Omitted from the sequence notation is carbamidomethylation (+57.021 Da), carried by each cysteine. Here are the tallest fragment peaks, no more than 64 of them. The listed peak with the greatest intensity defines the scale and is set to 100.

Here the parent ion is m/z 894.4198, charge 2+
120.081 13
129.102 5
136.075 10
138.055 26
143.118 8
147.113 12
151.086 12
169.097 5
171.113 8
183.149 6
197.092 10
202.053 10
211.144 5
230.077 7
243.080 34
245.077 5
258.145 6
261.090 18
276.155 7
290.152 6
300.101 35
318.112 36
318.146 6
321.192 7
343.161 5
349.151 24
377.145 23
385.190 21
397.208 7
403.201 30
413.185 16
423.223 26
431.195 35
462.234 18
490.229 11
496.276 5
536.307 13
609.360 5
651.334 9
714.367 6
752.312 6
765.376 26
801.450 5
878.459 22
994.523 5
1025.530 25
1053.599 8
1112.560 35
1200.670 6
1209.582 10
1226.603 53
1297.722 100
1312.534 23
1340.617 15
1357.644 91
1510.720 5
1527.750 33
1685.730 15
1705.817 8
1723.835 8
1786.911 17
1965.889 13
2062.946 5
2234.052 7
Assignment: (+42.01)-AM(+15.99)GIMNSFINDIFEK
Certainty: 0.60
Alternative assignments: anything else 0.40
Peak assignments: {"120.081": "imm F", "129.102": "y1-H2O+", "143.118": "GI-CO internal", "147.113": "y1+", "171.113": "GI internal", "197.092": "b2-CH4SO+", "230.077": "ND internal", "243.080": "b2-H2O+", "258.145": "y2-H2O+", "261.090": "b2+", "276.155": "y2+", "300.101": "b3-H2O+", "318.112": "b3+", "318.146": "M(+15.99)GI internal", "343.161": "IND internal", "349.151": "NSF internal", "403.201": "a4+", "413.185": "b4-H2O+", "423.223": "y3+", "431.195": "b4+", "462.234": "NSFI internal", "490.229": "FIND internal", "536.307": "y4+", "651.334": "y5+", "765.376": "y6+", "878.459": "y7+", "1025.530": "y8+", "1112.560": "y9+", "1209.582": "y10-NH3+", "1226.603": "y10+", "1340.617": "y11-NH3+", "1357.644": "y11+", "1510.720": "y13-NH3+", "1527.750": "y13+"}

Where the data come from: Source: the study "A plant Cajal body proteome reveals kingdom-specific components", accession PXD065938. Taxon: Nicotiana benthamiana. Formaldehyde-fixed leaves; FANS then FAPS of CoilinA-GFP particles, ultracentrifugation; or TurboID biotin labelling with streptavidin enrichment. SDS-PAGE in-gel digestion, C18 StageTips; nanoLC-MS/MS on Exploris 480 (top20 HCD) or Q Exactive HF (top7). Sample conditions: material: leaf nuclear fractions and isolated Cajal bodies; extract: fluorescence-activated sorted nuclei and particles, crosslink reversed; method: label-free, Orbitrap Exploris 480, top20 HCD; pooled peak list. The protease here was trypsin. Peaks come from MaxQuant's processed lists, in which most multiply charged fragments are given as 1+.